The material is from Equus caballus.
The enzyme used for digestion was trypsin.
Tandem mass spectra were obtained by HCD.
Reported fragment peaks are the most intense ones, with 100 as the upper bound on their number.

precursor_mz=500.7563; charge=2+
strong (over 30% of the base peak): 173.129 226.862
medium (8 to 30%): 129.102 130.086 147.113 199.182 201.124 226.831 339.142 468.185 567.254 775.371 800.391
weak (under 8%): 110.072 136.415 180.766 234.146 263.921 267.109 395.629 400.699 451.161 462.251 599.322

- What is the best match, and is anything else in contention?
  TVSNHEVSK [secure, 99%]

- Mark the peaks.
  - a2, 173.13
- y7, 800.39
- y1-H2O, 129.10
- internal SNHE, 468.19
- b2, 201.12
- internal SNH, 339.14
- y1-NH3, 130.09
- y1, 147.11
- imm(H), 110.07
- internal HE, 267.11
- y4, 462.25
- y7++, 400.70
- y2, 234.15
- y5, 599.32

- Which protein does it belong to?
  Serotransferrin (TF, P27425), residues 27 to 35; the same sequence is also encoded elsewhere (other genes: 1).

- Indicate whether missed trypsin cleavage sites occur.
  The peptide contains none.